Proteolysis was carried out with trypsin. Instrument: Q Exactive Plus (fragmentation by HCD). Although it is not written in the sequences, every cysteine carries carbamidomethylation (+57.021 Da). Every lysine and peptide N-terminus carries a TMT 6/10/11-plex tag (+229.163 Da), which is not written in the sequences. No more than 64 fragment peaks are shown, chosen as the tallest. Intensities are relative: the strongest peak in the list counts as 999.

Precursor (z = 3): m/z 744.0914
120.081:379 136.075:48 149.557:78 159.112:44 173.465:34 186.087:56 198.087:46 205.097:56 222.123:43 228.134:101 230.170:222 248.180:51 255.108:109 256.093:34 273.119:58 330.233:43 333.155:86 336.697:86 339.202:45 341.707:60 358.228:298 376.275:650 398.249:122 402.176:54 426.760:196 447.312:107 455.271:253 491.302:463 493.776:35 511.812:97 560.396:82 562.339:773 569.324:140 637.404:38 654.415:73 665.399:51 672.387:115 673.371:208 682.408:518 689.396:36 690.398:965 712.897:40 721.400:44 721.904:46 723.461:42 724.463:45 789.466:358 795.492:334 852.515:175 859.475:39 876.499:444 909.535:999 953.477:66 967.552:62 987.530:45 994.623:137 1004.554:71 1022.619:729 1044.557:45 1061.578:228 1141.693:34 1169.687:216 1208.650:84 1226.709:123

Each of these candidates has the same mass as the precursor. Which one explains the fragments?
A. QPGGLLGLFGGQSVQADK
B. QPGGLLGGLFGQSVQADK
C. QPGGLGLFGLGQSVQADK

Answer: B, QPGGLLGGLFGQSVQADK. Looking at matched b and y ions, we get 15 for A, 18 for B and 14 for C.

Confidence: secure, 99%
Ions assigned: y1 (376.275); y2 (491.302); y3 (562.339); y4 (690.398); y5 (789.466); y6 (876.499); y7 (1004.554); y8 (1061.578); y9 (1208.650); b1 (358.228); b4 (569.324); b5 (682.408); b6 (795.492); b7 (852.515); b8 (909.535); b9 (1022.619); b10 (1169.687); b11 (1226.709); y4-H2O (672.387); y4-NH3 (673.371); y4-H2O++ (336.697); y6-NH3 (859.475); y7-NH3 (987.530); y7-H2O++ (493.776); y8-NH3 (1044.557); a1 (330.233); a5 (654.415); a9 (994.623); a10 (1141.693); internal GQ (186.087); internal FG (205.097); internal VQ (228.134); internal GQS-H2O (255.108); internal GQS (273.119); internal FGQ (333.155); F immonium (120.081); whole tag (230.170)